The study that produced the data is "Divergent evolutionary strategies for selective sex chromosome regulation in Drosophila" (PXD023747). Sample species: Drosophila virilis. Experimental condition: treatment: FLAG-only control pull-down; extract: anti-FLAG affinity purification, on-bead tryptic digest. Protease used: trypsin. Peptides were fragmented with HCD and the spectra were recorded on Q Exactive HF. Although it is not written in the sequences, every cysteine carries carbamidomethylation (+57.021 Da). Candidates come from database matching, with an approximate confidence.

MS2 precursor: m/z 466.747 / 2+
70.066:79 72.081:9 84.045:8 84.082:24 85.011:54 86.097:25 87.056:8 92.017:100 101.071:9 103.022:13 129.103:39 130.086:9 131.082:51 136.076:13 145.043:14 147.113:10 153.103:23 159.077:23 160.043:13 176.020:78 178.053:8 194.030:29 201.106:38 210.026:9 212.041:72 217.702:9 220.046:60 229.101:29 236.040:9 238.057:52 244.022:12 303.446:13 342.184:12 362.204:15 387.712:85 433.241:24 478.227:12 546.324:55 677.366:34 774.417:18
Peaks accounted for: {"immonium P": 70.066, "immonium K-NH3": 84.082, "immonium L/I": 86.097, "immonium N": 87.056, "y(1)-H2O": 129.103, "y(1)-NH3": 130.086, "a(2)": 131.082, "y(1)": 147.113, "b(2)": 159.077, "internal PML": 342.184, "y(3)": 362.204, "y(7) 2+": 387.712, "y(4)": 433.241, "y(5)": 546.324, "y(6)": 677.366, "y(7)": 774.417}
Best match: SAPMLATNK
Chance of being right: 0.99
PTMs: none
Molecular formula: C39H69N11O13S
Cleavages seen: 6 of 8
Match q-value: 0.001
Source protein: Serine/threonine-protein phosphatase (Dvir\GJ14803, B4MEF0)
Residues: 436-444
Species: Drosophila virilis
Precursor neutral mass: 931.479 Da
Order taken from the database: S1-A2, T7-N8